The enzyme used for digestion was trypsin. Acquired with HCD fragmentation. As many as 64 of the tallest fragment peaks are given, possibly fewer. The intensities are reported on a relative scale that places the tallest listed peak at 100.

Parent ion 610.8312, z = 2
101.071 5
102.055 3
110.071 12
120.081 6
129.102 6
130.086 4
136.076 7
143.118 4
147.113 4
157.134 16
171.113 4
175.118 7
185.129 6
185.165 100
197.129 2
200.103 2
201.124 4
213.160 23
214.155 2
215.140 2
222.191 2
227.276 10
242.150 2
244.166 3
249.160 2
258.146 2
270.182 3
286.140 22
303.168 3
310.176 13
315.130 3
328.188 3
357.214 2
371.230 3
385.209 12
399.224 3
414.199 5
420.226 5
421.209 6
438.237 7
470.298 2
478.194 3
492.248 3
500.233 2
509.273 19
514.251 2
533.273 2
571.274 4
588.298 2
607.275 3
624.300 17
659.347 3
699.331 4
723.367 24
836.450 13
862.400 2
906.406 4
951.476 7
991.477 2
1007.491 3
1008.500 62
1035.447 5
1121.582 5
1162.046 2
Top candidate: VIGDIVDAQYK [99%]
Modifications: none
Formula: C55H89N13O18
Matched intensity: 77%
Backbone bonds with an ion: 10 of 10
Measured neutral mass: 1219.648 Da
Cleavage: one end was not made by the enzyme
Order not fixed by the main ion series: none
Peaks accounted for: 147.11 y1 | 310.18 y2 | 438.24 y3 | 509.27 y4 | 624.30 y5 | 723.37 y6 | 836.45 y7 | 951.48 y8 | 1008.50 y9 | 1121.58 y10 | 213.16 b2 | 270.18 b3 | 385.21 b4 | 129.10 y1-H2O | 130.09 y1-NH3 | 420.23 y3-H2O | 421.21 y3-NH3 | 492.25 y4-NH3 | 607.28 y5-NH3 | 991.48 y9-NH3 | 185.17 a2 | 357.21 a4 | 143.12 internal IG-CO | 171.11 internal IG | 200.10 internal AQ | 286.14 internal IGD | 315.13 internal DAQ | 328.19 internal DIV | 399.22 internal IGDI | 414.20 internal VDAQ | 478.19 internal DAQY | 101.07 Q immonium | 136.08 Y immonium